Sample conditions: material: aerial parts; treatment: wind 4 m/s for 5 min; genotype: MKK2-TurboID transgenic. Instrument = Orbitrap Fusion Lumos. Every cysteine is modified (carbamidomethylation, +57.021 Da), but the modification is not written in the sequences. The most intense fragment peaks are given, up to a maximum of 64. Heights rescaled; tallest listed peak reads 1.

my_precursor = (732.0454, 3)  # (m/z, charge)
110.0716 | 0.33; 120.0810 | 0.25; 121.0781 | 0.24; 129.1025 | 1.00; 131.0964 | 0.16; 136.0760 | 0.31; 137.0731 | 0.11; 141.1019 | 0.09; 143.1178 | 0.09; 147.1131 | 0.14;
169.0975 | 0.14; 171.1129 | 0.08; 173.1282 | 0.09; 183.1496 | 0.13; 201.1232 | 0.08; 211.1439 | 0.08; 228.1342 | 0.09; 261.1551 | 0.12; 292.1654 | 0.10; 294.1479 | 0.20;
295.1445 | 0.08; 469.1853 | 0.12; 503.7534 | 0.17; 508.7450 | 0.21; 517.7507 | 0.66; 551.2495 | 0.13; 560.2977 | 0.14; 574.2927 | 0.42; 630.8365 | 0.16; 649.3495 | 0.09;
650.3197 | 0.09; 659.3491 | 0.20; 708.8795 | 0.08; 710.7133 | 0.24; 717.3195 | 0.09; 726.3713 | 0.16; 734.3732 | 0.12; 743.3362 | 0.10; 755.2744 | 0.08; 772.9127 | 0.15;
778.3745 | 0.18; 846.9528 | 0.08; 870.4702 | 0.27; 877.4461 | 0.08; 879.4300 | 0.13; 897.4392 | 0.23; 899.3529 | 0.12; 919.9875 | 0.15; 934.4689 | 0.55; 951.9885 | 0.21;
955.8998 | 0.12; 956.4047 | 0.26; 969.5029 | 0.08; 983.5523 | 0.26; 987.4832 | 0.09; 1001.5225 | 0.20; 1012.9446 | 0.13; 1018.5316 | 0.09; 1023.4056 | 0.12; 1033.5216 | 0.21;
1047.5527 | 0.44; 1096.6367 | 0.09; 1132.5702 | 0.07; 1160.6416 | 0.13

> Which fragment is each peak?
y1 +K = 147.11 | y2 +M(ox) = 294.15 | y4 +QE = 551.25 | y5 +V = 650.32 | y6 +Q = 778.37 | y7 +V = 877.45 | y8 +G = 934.47 | y9 +L = 1047.55 | y10 +L = 1160.64 | y11++ +H = 649.35 | y16++ = 951.99 | y17++ +Y = 1033.52 | b2 +KY = 292.17 | b7 = 897.44 | b8++ +H = 517.75 | b9++ +L = 574.29 | b10++ +L = 630.84 | b11++ +G = 659.35 | b12++ +V = 708.88 | b13++ +Q = 772.91 | y1-H2O = 129.10 | y8-CH4SO = 870.47 | y9-CH4SO = 983.55 | y10-CH4SO = 1096.64 | y16-CH4SO++ = 919.99 | y17-CH4SO++ = 1001.52 | b7-H2O = 879.43 | b8-H2O++ = 508.75 | prec-CH4SO+++ = 710.71 | prec-NH3+++ = 726.37 | internal LG-CO = 143.12 | internal LG = 171.11 | internal VQ = 228.13 | H immonium = 110.07 | F immonium = 120.08 | Y immonium = 136.08

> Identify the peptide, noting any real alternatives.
{"KYFEDLTHLLGVQVQEM(ox)K": "almost certain"}

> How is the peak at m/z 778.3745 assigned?
mz=778.3745; ion=y6; description=the last 6 residues (QVQEMK), charge 1+